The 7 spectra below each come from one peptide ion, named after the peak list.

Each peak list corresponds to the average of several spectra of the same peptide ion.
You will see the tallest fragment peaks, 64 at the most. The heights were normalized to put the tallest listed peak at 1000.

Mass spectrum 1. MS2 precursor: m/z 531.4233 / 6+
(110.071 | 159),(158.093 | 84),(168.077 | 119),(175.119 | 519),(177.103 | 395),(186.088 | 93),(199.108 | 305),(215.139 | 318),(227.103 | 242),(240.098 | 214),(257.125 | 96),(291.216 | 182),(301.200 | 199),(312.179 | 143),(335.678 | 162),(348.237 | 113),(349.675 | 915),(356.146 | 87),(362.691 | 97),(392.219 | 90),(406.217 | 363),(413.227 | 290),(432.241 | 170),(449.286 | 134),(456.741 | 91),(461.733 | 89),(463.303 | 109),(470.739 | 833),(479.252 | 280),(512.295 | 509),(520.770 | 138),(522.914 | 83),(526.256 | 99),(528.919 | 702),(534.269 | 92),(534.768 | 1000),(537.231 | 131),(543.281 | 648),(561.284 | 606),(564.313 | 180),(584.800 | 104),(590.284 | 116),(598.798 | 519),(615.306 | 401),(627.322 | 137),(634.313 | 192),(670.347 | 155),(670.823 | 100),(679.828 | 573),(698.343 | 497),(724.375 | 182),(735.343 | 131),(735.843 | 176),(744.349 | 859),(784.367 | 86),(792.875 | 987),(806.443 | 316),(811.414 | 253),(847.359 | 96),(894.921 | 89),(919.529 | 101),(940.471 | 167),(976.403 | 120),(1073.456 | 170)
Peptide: [iTRAQ4plex]-GVMEHLEQQAQGFPEEFRDSPDVTHR (confident, 99%)
Calculated mass: 3182.4961 Da
Matched peaks: 110.071 [imm(H)] | 158.093 [y1-NH3] | 175.119 [y1] | 186.088 [int QG] | 199.108 [int PE-CO] | 227.103 [int PE] | 257.125 [int QQ] | 301.200 [b2] | 312.179 [y2] | 349.675 [b5++] | 356.146 [int PEE] | 362.691 [y6++] | 406.217 [b6++] | 413.227 [y3] | 432.241 [b3] | 461.733 [b7-H2O++] | 470.739 [b7++] | 512.295 [y4] | 526.256 [b8-NH3++] | 528.919 [y13+++] | 534.768 [b8++] | 561.284 [b4] | 590.284 [b9-NH3++] | 598.798 [b9++] | 615.306 [y10++] | 627.322 [y5] | 634.313 [b10++] | 670.347 [a5] | 670.823 [y11-H2O++] | 679.828 [y11++] | 698.343 [b5] | 724.375 [y6] | 735.343 [y12-H2O++] | 735.843 [y12-NH3++] | 744.349 [y12++] | 784.367 [y13-NH3++] | 792.875 [y13++] | 894.921 [y15++] | 940.471 [b7]

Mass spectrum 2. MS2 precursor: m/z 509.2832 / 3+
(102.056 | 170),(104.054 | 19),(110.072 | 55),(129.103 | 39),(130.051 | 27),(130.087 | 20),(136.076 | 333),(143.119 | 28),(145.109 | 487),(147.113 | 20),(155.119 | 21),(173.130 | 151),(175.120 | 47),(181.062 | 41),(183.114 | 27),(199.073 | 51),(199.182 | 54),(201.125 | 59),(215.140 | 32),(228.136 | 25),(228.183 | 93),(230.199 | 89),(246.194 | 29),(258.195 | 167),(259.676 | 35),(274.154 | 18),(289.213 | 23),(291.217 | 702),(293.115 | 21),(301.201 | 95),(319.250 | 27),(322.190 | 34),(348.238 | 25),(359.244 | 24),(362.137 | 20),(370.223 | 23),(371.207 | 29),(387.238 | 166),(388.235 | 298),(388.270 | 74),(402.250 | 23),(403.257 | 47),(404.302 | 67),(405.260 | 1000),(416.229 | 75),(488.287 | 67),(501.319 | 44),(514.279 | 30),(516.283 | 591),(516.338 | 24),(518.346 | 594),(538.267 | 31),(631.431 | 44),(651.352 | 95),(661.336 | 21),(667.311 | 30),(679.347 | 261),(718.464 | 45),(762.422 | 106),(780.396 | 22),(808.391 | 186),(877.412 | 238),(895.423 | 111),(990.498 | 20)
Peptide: [iTRAQ4plex]-IEEYESIINK[iTRAQ4plex] (confident, 99%)
Calculated mass: 1524.8279 Da
Matched peaks: 102.056 [imm(E)] | 136.076 [imm(Y)] | 145.109 [intact tag] | 173.130 [int SI-CO] | 183.114 [int SI-H2O] | 201.125 [int SI] | 228.136 [int IN] | 230.199 [a1] | 258.195 [b1] | 259.676 [y3++] | 291.217 [y1] | 293.115 [int EY] | 359.244 [a2] | 387.238 [b2] | 388.235 [y2-NH3] | 405.260 [y2] | 488.287 [a3] | 501.319 [y3-NH3] | 516.283 [b3] | 518.346 [y3] | 631.431 [y4] | 651.352 [a4] | 661.336 [b4-H2O] | 679.347 [b4] | 718.464 [y5] | 780.396 [a5] | 808.391 [b5] | 877.412 [b6-H2O] | 895.423 [b6] | 990.498 [b7-H2O]

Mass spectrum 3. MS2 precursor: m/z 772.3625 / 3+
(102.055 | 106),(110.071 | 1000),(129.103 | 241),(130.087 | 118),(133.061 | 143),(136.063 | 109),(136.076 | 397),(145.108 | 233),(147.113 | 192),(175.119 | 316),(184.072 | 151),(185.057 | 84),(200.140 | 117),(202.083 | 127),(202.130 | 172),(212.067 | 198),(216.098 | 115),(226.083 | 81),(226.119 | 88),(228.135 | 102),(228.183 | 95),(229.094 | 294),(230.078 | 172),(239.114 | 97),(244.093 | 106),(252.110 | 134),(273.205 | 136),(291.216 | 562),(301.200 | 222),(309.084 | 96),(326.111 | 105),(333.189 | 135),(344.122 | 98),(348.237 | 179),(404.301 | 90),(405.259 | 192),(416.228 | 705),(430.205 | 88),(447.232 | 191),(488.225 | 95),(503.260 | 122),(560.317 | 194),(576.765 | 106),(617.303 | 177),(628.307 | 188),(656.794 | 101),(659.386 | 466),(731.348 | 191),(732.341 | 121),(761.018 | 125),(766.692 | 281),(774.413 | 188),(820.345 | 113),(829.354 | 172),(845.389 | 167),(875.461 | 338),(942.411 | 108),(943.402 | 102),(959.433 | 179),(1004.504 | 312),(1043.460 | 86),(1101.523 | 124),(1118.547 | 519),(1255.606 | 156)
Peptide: [iTRAQ4plex]-GVDSNNNNTHNETDVINSAR (confident, 99%)
Calculated mass: 2314.0656 Da
Matched peaks: 102.055 [imm(E)] | 110.071 [imm(H)] | 145.108 [intact tag] | 175.119 [y1] | 184.072 [int SN-H2O] | 200.140 [int IN-CO] | 202.083 [int SN] | 202.130 [b1] | 216.098 [int NT] | 226.083 [int NE-H2O] | 228.135 [int IN] | 229.094 [int NN] | 239.114 [int TH] | 244.093 [int NE] | 252.110 [int HN] | 273.205 [a2] | 301.200 [b2] | 333.189 [y3] | 416.228 [b3] | 430.205 [y4-NH3] | 447.232 [y4] | 503.260 [b4] | 560.317 [y5] | 617.303 [b5] | 628.307 [y11++] | 659.386 [y6] | 731.348 [b6] | 732.341 [b6 13C] | 766.692 [precursor-NH3+++] | 774.413 [y7] | 820.345 [b14-NH3++] | 845.389 [b7] | 875.461 [y8] | 942.411 [b8-NH3] | 943.402 [b8-NH3 13C] | 959.433 [b8] | 1004.504 [y9] | 1043.460 [b9-NH3] | 1101.523 [y10-NH3] | 1118.547 [y10] | 1255.606 [y11]

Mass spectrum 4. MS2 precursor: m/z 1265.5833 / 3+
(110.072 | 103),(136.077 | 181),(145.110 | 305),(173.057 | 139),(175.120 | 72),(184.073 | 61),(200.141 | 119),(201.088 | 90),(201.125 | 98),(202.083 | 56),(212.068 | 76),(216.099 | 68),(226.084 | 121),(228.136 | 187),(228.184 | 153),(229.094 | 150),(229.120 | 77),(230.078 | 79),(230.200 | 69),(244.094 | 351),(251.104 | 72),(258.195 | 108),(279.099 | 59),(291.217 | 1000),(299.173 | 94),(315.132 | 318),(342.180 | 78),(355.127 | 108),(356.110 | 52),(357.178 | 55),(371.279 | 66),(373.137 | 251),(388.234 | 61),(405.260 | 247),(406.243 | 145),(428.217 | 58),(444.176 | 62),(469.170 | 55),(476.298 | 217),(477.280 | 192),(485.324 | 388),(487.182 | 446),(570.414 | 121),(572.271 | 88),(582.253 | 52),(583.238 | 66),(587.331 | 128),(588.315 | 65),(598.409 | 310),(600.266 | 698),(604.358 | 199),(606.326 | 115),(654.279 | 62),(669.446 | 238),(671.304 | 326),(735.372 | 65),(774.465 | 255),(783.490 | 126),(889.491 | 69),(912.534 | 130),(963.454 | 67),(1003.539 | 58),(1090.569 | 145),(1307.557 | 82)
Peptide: [iTRAQ4plex]-ILNLANEQNEEDLDYDINNINDDNNEEADK[iTRAQ4plex] (fairly confident, 90%)
Calculated mass: 3793.7282 Da
Matched peaks: 136.077 [imm(Y)] | 145.110 [intact tag] | 230.200 [a1] | 258.195 [b1] | 291.217 [y1] | 299.173 [int NLA] | 315.132 [int ANE] | 342.180 [int INN] | 355.127 [int NEE-H2O] | 371.279 [b2] | 373.137 [int NEE] | 388.234 [y2-H2O] | 406.243 [y2] | 428.217 [int LANE] | 444.176 [int NEEA] | 477.280 [y3] | 485.324 [b3] | 487.182 [int NNEE] | 570.414 [a4] | 588.315 [y4-H2O] | 598.409 [b4] | 606.326 [y4] | 654.279 [y10++] | 669.446 [b5] | 735.372 [y5] | 783.490 [b6] | 912.534 [b7] | 963.454 [y7] | 1307.557 [y10]

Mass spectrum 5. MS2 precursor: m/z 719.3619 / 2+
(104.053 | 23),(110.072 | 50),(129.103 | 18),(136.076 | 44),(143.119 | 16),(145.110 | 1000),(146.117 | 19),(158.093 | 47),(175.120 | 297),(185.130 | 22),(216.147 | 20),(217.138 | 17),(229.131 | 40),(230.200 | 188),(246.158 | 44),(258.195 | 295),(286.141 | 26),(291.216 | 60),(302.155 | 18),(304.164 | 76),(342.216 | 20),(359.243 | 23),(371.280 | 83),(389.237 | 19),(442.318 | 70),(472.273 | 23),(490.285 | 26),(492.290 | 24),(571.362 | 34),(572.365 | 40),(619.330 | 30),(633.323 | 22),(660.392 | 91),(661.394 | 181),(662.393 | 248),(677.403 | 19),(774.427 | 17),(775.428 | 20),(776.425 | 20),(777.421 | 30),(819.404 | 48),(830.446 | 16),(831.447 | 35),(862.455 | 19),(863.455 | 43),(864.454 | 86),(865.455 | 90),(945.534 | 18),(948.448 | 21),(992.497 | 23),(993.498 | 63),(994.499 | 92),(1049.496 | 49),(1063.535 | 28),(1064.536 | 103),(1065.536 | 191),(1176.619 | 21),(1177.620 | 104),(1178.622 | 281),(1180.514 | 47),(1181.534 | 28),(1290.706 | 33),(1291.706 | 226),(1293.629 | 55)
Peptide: [iTRAQ4plex]-LMTEWTVEER (confident, 99%)
Calculated mass: 1436.7092 Da
Matched peaks: 104.053 [imm(M)] | 145.110 [intact tag] | 158.093 [y1-NH3] | 175.120 [y1] | 230.200 [a1] | 258.195 [b1] | 304.164 [y2] | 389.237 [b2] | 472.273 [b3-H2O] | 490.285 [b3] | 619.330 [b4] | 633.323 [y5] | 819.404 [y6] | 948.448 [y7] | 1049.496 [y8]

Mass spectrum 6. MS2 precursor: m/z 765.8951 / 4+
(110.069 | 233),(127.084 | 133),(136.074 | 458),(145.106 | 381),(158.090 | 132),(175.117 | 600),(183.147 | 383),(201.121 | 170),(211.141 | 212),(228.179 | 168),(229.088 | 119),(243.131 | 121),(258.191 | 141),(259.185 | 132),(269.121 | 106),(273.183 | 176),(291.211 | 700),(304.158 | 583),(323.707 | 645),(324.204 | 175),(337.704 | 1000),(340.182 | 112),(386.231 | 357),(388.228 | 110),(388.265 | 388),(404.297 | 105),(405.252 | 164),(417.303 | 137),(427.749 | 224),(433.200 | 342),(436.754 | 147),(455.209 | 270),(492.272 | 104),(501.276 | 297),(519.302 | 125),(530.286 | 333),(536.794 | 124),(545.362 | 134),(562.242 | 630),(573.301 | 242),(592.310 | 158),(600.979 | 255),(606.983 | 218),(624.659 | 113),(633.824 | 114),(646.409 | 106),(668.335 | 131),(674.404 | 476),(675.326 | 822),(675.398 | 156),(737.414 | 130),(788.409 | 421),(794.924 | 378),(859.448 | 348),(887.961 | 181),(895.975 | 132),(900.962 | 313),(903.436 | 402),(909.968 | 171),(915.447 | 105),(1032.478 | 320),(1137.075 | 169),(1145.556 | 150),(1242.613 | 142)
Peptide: [iTRAQ4plex]-K[iTRAQ4plex]QEPTEAEK[iTRAQ4plex]DETPLEDIIEEER (confident, 99%)
Calculated mass: 3059.5512 Da
Matched peaks: 145.106 [intact tag] | 158.090 [y1-NH3] | 175.117 [y1] | 183.147 [int PL-CO] | 211.141 [int PL] | 243.131 [int LE] | 273.183 [b2++] | 304.158 [y2] | 337.704 [b3++] | 340.182 [int PLE] | 386.231 [b4++] | 388.228 [int K[iTRAQ4plex]D] | 417.303 [b1] | 427.749 [b5-H2O++] | 433.200 [y3] | 436.754 [b5++] | 455.209 [int PLED] | 492.272 [b6-H2O++] | 501.276 [b6++] | 530.286 [b10+++] | 536.794 [b7++] | 545.362 [b2] | 562.242 [y4] | 592.310 [b8-H2O++] | 606.983 [b12+++] | 646.409 [a3] | 674.404 [b3] | 675.326 [y5] | 675.398 [b3 13C] | 737.414 [b9++] | 788.409 [y6] | 794.924 [b10++] | 859.448 [b11++] | 900.962 [b12-H2O++] | 903.436 [y7] | 909.968 [b12++] | 1032.478 [y8] | 1137.075 [b16++] | 1145.556 [y9] | 1242.613 [y10]

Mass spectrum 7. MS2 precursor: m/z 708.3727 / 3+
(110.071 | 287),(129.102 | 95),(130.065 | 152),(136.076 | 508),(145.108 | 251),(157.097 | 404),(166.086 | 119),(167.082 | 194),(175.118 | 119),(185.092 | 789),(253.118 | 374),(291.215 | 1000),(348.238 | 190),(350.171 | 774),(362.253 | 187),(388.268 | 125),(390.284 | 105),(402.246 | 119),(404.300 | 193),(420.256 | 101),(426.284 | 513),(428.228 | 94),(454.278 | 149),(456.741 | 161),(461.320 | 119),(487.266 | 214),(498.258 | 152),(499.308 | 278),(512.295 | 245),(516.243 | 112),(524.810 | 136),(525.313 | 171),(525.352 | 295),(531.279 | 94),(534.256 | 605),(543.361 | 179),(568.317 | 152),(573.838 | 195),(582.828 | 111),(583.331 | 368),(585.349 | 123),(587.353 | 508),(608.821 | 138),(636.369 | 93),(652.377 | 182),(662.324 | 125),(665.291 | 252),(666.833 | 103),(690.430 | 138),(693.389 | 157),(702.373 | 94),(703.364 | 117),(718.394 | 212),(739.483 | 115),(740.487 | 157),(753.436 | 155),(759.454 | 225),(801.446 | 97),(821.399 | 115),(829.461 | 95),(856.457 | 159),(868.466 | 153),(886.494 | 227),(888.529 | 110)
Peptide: [iTRAQ4plex]-ISIEMHGTLEDQLSHLR (confident, 99%)
Calculated mass: 2122.0963 Da
Matched peaks: 110.071 [imm(H)] | 145.108 [intact tag] | 175.118 [y1] | 428.228 [b6++] | 456.741 [b7++] | 498.258 [b8-H2O++] | 512.295 [y4] | 587.353 [b4] | 702.373 [precursor-H2O+++] | 703.364 [y12++] | 718.394 [b5] | 753.436 [y6] | 868.466 [y7]

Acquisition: Sample organism: Plasmodium falciparum. These are HCD spectra.